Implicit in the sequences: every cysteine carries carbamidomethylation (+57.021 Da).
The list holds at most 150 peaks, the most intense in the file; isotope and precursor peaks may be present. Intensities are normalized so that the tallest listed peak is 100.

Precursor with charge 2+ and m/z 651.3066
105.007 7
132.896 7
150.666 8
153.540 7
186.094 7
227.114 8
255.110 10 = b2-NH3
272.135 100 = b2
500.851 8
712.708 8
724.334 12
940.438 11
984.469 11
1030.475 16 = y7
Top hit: RDHYIFYCK (60%)

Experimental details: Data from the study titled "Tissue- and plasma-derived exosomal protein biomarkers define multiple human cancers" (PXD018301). Species listed for the study: Homo sapiens and Mus musculus. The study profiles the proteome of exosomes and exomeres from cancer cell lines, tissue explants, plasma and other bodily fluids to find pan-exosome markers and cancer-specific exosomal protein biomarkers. The sample: strain: Pan02 (pancreatic cancer cell line); material: exosomes from cell culture supernatant; extract: sequential ultracentrifugation, tryptic digest. Protease for the digest: trypsin. Fragmentation type: HCD.